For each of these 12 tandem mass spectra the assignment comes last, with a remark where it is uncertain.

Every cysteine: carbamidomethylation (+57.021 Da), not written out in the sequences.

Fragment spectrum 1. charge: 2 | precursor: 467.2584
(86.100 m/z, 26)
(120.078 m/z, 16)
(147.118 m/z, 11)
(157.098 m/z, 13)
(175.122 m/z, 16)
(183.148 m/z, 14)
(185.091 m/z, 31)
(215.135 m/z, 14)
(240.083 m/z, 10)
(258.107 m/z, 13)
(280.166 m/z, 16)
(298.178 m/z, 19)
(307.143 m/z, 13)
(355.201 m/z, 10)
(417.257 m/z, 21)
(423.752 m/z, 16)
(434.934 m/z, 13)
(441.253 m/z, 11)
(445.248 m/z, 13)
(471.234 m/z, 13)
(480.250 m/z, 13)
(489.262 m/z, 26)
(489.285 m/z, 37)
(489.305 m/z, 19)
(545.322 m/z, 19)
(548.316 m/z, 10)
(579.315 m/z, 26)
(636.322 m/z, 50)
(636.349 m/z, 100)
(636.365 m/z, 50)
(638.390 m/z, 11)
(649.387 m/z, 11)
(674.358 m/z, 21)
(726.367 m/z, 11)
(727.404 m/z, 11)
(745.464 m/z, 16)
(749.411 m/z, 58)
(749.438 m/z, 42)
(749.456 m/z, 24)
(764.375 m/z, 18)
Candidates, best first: {"SPLFSVQR": "99%"}
Explained peaks:
- 86.100: Imm-L/I
- 157.098: a2
- 175.122: y1
- 185.091: b2
- 280.166: b3-H2O
- 298.178: b3
- 423.752: y7^2+
- 445.248: b4
- 489.285: y4
- 636.349: y5
- 749.438: y6

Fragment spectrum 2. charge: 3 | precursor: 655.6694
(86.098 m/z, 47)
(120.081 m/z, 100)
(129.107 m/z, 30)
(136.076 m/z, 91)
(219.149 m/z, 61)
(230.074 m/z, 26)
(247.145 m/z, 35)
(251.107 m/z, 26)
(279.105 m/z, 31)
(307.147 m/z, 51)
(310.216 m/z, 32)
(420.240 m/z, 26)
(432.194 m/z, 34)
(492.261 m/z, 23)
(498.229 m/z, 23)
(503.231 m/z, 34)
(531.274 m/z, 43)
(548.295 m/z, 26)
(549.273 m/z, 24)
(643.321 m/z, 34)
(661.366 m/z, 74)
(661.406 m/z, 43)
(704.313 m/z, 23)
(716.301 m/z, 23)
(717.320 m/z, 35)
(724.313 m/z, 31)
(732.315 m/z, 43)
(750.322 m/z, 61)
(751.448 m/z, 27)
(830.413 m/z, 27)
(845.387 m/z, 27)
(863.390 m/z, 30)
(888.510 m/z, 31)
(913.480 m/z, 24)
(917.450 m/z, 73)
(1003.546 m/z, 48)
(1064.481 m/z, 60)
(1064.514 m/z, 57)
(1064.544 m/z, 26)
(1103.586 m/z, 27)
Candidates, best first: {"ETYCPVIVDNLIQLCK": "90%"}
Explained peaks:
- 86.098: Imm-L/I
- 136.076: Imm-Y
- 307.147: y2
- 310.216: int(PVI)
- 420.240: y3
- 531.274: y4-NH3
- 548.295: y4
- 661.366: y5
- 732.315: b6-H2O
- 750.322: b6
- 845.387: b7-H2O
- 888.510: y7
- 1003.546: y8

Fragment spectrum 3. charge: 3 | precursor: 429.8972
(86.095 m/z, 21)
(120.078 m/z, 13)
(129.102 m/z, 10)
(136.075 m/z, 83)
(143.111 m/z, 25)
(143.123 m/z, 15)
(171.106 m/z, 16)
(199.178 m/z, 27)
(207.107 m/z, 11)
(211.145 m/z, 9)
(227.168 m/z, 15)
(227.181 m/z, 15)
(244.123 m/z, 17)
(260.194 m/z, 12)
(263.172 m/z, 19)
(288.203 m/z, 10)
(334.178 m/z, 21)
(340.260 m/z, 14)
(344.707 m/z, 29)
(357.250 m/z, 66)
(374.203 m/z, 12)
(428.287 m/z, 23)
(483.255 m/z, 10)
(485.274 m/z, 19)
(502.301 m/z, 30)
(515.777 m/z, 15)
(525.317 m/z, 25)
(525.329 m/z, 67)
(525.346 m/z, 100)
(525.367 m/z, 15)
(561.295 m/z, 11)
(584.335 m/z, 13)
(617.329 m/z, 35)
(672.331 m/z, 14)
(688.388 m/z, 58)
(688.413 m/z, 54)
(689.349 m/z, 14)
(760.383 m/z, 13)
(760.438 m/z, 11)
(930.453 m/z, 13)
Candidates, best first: {"ILIEDSDQNLK": "99%"}
Explained peaks:
- 86.095: Imm-L/I
- 129.102: y1-H2O
- 199.178: a2
- 260.194: y2
- 340.260: b3
- 485.274: y4-NH3
- 502.301: y4
- 584.335: b5
- 617.329: y5

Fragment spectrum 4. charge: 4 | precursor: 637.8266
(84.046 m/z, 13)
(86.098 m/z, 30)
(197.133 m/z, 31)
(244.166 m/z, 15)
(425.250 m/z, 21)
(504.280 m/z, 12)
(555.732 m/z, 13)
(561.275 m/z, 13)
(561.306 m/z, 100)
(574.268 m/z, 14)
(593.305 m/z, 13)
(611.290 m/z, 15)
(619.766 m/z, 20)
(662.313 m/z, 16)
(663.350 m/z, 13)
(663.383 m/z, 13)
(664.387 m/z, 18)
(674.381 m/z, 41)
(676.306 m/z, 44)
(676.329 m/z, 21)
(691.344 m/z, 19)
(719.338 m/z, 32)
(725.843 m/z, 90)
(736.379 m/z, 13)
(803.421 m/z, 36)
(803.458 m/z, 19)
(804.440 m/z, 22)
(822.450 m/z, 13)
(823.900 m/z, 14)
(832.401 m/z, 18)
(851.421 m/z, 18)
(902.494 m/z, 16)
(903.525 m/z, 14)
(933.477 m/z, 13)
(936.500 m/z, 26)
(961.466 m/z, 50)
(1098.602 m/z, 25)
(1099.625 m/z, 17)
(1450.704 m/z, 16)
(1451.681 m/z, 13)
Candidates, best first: {"KPEDNHTQCQLVPVVEIGISER": "90%"}
Explained peaks:
- 84.046: Imm-E-H2O
- 86.098: Imm-L/I
- 504.280: y4
- 555.732: b9^2+
- 561.306: y5
- 619.766: b10^2+
- 674.381: y6
- 676.306: b11^2+
- 725.843: b12^2+
- 803.421: y7
- 823.900: b14^2+
- 902.494: y8
- 1098.602: y10

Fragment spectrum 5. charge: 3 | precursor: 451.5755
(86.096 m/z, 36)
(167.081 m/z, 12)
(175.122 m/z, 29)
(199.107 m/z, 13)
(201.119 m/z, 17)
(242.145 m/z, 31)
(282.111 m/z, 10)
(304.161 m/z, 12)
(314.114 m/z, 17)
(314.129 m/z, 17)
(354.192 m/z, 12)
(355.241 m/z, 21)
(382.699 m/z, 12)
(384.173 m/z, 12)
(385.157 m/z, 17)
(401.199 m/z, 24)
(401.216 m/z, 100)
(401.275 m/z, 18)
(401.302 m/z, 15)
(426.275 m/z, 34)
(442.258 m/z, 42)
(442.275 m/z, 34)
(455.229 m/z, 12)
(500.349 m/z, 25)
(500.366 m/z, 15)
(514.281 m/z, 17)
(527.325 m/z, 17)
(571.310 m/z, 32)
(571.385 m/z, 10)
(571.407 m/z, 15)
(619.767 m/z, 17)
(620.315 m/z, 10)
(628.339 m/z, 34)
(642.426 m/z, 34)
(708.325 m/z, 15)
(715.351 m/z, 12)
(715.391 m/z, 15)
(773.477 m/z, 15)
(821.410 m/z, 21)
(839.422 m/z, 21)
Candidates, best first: {"IQIAPDSGGLPER": "99%"}
Explained peaks:
- 86.096: Imm-L/I
- 175.122: y1
- 304.161: y2
- 355.241: b3
- 401.216: y3
- 426.275: b4
- 455.229: y9-H2O^2+
- 571.310: y5
- 620.315: y12^2+
- 628.339: y6
- 821.410: b9-H2O
- 839.422: b9

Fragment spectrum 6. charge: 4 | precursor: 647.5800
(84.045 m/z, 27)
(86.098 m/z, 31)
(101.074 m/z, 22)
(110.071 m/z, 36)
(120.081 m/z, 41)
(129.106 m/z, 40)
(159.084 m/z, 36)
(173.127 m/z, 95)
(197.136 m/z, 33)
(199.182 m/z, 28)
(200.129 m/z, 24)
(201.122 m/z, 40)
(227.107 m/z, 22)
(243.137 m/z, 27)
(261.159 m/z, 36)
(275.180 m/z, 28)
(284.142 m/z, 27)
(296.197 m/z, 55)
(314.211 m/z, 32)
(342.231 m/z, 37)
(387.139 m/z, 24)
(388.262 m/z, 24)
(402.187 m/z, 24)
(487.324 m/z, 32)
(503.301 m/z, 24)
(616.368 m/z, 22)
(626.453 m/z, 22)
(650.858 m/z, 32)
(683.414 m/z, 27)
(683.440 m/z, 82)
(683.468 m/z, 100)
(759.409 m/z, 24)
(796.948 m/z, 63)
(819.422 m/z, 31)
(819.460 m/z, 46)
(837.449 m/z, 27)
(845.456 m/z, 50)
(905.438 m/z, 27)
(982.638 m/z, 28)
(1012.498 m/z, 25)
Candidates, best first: {"SILIDESTQATEPECMVPVVLGAK": "60%", "something unlisted": "40%"}
Explained peaks:
- 84.045: Imm-E-H2O
- 86.098: Imm-L/I
- 173.127: a2
- 201.122: b2
- 296.197: b3-H2O
- 314.211: b3
- 342.231: y7^2+
- 388.262: y4
- 487.324: y5
- 683.440: y7

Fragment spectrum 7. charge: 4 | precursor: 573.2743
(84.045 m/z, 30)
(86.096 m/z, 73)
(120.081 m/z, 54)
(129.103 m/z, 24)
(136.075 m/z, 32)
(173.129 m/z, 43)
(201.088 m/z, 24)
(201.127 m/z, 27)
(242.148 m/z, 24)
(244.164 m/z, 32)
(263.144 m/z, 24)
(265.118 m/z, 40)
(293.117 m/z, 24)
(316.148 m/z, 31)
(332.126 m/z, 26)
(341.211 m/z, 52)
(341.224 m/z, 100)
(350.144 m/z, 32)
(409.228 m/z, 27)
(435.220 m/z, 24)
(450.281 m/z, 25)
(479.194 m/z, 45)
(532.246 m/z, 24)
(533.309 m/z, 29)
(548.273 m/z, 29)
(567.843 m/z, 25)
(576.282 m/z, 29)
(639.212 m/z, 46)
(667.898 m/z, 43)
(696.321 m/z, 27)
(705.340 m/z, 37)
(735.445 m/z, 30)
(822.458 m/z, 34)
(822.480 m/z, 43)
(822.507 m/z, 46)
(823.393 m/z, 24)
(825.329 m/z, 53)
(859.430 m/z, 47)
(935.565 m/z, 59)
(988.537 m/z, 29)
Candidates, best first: {"FSDLFSLAEEYEDSSTKPPK": "60%", "something unlisted": "40%"}
Explained peaks:
- 84.045: Imm-E-H2O
- 86.096: Imm-L/I
- 120.081: Imm-F
- 129.103: y1-H2O
- 136.075: Imm-Y
- 244.164: y2
- 316.148: int(SDL)
- 332.126: b3-H2O
- 341.224: y3
- 576.282: y10^2+
- 696.321: y12-H2O^2+

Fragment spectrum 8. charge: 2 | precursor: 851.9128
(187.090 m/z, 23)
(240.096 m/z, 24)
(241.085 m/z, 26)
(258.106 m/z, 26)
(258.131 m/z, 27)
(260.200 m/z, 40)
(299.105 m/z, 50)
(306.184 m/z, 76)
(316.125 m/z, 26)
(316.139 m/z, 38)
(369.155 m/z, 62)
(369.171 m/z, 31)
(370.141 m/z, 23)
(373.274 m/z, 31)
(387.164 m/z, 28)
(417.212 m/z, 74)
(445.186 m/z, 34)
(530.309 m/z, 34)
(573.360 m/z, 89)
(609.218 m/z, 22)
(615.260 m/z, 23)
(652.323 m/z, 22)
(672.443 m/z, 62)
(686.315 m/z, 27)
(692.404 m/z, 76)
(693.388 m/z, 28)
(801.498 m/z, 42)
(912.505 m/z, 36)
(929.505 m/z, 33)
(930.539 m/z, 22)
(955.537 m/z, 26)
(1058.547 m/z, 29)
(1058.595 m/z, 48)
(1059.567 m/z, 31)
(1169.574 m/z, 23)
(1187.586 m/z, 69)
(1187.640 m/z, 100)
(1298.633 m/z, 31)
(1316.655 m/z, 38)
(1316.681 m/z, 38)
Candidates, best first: {"EAWEEEQEVAELLK": "90%"}
Explained peaks:
- 260.200: y2
- 369.155: b3-H2O
- 373.274: y3
- 387.164: b3
- 573.360: y5
- 912.505: y8-NH3
- 1298.633: y11-H2O
- 1316.655: y11

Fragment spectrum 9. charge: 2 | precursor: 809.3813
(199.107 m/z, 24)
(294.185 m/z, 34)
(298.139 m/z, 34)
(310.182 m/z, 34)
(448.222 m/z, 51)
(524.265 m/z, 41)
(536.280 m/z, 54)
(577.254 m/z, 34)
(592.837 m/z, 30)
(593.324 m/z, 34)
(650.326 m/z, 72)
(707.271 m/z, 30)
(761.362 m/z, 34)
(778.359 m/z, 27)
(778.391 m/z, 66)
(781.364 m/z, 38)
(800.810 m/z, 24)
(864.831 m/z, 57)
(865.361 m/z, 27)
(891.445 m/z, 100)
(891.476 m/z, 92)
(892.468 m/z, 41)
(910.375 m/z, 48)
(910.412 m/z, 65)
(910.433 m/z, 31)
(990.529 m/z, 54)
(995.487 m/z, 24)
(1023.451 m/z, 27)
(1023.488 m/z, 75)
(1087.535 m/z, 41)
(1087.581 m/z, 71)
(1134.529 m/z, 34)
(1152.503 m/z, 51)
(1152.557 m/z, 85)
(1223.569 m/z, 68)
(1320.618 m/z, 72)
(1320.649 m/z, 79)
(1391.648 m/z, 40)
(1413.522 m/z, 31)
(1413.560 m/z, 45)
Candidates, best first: {"EPAPAEIEQEYWR": "99%"}
Explained peaks:
- 199.107: a2
- 298.139: b3
- 448.222: b5-H2O
- 524.265: y3
- 577.254: b6-H2O
- 781.364: y5
- 910.412: y6
- 1023.488: y7
- 1134.529: y8-H2O
- 1223.569: y9
- 1320.618: y10
- 1391.648: y11

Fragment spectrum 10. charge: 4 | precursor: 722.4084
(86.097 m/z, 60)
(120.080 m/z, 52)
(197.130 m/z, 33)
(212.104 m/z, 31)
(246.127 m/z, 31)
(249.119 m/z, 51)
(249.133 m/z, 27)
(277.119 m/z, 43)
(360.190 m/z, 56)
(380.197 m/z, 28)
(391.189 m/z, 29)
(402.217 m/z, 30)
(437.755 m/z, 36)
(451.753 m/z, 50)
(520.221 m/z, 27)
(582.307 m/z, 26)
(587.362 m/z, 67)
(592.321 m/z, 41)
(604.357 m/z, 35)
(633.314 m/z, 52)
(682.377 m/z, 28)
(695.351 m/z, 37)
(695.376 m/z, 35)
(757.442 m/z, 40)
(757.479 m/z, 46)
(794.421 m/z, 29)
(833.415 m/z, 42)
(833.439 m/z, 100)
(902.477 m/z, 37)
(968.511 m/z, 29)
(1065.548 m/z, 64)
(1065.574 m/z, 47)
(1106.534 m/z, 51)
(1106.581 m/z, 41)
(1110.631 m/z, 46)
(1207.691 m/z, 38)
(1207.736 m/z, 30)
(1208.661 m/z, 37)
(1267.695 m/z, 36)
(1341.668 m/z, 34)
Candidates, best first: {"VLSSVNPVPVYIPNLSPPANAGITLPTR": "60%", "something unlisted": "40%"}
Explained peaks:
- 86.097: Imm-L/I
- 587.362: y5
- 757.442: y7
- 1110.631: y11
- 1207.691: y12

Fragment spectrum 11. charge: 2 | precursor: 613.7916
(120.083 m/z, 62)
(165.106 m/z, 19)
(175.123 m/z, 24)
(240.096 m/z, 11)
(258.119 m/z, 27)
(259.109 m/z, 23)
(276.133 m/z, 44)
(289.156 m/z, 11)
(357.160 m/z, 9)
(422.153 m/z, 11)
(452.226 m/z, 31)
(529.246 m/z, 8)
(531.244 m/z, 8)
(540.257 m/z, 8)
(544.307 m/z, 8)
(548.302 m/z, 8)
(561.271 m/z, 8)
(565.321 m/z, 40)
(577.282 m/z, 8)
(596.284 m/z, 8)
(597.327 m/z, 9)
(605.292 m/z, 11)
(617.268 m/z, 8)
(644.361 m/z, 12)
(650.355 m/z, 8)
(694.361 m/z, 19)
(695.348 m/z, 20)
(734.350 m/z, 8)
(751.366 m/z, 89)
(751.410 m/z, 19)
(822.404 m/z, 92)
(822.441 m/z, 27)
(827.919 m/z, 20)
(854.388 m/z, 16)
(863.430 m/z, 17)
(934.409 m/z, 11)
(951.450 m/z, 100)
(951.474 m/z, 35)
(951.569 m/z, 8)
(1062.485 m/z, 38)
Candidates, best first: {"FQEAGELYNR": "99%"}
Explained peaks:
- 120.083: Imm-F
- 258.119: b2-H2O
- 259.109: b2-NH3
- 276.133: b2
- 452.226: y3
- 531.244: y9-H2O^2+
- 540.257: y9^2+
- 605.292: prec-NH3^2+
- 694.361: y5
- 734.350: y6-NH3
- 751.366: y6
- 822.404: y7
- 934.409: y8-NH3
- 951.450: y8
- 1062.485: y9-NH3

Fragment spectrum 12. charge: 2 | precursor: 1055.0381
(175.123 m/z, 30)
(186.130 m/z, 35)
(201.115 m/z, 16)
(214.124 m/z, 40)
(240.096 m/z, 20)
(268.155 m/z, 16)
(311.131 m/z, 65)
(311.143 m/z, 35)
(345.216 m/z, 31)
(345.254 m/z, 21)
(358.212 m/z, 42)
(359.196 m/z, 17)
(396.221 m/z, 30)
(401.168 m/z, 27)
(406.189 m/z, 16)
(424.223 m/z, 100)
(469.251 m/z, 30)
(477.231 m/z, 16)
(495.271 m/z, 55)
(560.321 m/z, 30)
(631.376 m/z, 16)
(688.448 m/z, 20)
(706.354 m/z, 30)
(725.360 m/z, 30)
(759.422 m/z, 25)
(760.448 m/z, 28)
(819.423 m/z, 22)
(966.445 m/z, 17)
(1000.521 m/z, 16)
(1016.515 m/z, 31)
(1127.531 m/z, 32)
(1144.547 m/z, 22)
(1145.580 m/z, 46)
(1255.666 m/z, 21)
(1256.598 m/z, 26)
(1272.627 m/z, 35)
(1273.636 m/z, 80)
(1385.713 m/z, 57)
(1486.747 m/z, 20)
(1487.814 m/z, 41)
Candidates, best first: {"[Gln->pyro-Glu]-QAQLAQTLQQQEQASQGLR": "90%"}
Explained peaks:
- 311.131: b3
- 396.221: a4
- 424.223: b4
- 560.321: y5
- 706.354: b7-H2O
- 759.422: y7
- 819.423: b8-H2O
- 1016.515: y9
- 1127.531: y10-NH3
- 1272.627: y11
- 1385.713: y12
- 1486.747: y13

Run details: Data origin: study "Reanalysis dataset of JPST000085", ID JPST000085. In terms of species, the sample is from Homo sapiens. Deep single-shot proteome profiling of a human induced pluripotent stem cell line using a two-meter monolithic silica C18 capillary column without prefractionation. There are no experimental groups; runs appear to be repeated analyses of three samples. The peptides result from digestion with trypsin. Source instrument: TripleTOF 5600.